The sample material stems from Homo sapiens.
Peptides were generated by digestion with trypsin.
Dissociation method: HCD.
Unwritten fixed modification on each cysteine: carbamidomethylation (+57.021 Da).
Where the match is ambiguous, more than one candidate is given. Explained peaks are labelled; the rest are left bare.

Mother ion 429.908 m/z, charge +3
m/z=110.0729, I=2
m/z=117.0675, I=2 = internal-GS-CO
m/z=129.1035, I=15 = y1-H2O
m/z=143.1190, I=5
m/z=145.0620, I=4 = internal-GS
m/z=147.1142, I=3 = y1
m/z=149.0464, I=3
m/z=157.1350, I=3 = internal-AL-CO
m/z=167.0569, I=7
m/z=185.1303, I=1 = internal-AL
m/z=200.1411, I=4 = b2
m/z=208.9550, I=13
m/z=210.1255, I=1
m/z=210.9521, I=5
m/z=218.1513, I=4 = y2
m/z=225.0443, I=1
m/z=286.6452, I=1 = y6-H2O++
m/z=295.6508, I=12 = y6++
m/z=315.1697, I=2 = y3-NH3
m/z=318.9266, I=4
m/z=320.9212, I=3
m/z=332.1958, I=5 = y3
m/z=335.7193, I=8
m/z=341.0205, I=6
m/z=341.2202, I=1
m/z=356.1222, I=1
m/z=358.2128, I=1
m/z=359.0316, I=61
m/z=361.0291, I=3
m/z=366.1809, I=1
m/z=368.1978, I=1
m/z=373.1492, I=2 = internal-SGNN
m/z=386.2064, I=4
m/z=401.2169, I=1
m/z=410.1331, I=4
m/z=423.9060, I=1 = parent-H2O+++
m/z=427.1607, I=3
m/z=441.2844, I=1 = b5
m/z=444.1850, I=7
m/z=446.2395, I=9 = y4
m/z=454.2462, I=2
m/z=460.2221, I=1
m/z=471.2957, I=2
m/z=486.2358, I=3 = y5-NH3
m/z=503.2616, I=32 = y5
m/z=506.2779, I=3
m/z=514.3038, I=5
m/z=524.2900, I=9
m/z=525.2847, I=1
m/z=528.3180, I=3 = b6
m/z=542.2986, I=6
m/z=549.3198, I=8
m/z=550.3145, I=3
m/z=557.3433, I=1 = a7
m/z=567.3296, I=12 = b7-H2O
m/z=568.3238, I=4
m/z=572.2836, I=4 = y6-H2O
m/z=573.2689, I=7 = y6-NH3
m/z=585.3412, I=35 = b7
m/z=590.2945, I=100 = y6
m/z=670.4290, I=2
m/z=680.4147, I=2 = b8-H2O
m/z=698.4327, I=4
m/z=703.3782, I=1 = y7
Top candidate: AKALGSGISGNNAK - 99%
Modifications: none
Molecular formula: C53H94N18O19
Calculated mass: 1286.6943 Da
Explained intensity: 58%
Bonds covered: 10 of 13